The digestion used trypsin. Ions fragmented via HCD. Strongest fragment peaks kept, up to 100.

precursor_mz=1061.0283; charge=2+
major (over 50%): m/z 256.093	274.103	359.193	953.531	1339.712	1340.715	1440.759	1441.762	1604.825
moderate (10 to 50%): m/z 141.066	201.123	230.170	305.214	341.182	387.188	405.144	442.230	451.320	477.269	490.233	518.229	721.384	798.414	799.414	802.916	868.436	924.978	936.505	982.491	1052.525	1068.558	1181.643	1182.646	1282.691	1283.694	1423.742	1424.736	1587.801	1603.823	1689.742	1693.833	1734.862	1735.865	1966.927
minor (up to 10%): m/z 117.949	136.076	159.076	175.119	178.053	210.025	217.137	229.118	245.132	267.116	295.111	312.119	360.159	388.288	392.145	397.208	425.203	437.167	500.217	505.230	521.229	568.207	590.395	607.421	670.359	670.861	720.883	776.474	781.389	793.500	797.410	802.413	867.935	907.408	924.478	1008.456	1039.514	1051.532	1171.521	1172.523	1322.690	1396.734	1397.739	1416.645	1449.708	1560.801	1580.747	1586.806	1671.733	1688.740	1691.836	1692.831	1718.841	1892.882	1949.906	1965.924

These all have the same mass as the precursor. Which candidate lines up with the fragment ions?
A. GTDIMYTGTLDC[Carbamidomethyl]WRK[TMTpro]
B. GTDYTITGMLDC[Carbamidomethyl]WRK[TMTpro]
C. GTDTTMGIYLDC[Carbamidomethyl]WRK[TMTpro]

GTDIMYTGTLDC[Carbamidomethyl]WRK[TMTpro], listed as A. b and y ions matched in the spectrum: 20 for A, 10 for B and 9 for C.

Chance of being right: 99%
Fragment assignments: 136.076 is Y immonium, 141.066 is b(2)-H2O, 159.076 is b(2), 201.123 is internal DI-CO, 217.137 is internal IM-CO, 229.118 is internal DI, 245.132 is internal IM, 256.093 is b(3)-H2O, 267.116 is internal MY-CO, 274.103 is b(3), 295.111 is internal MY, 305.214 is cleaved tag, 359.193 is a(4), 360.159 is internal DIM, 387.188 is b(4), 451.320 is y(1), 490.233 is a(5), 500.217 is b(5)-H2O, 518.229 is b(5), 590.395 is y(2)-NH3, 607.421 is y(2), 670.359 is y(8) 2+, 670.861 is y(8) 2+ isotope, 720.883 is y(9) 2+, 721.384 is y(9) 2+ isotope, 776.474 is y(3)-NH3, 793.500 is y(3), 802.413 is y(10) 2+, 867.935 is y(11) 2+, 924.478 is y(12) 2+, 936.505 is y(4)-NH3, 953.531 is y(4), 1051.532 is y(5)-NH3, 1068.558 is y(5), 1181.643 is y(6), 1182.646 is y(6) isotope, 1282.691 is y(7), 1283.694 is y(7) isotope, 1322.690 is y(8)-NH3, 1339.712 is y(8), 1340.715 is y(8) isotope, 1423.742 is y(9)-NH3, 1424.736 is y(9)-NH3 isotope, 1440.759 is y(9), 1441.762 is y(9) isotope, 1586.806 is y(10)-NH3, 1587.801 is y(10)-NH3 isotope, 1603.823 is y(10), 1734.862 is y(11)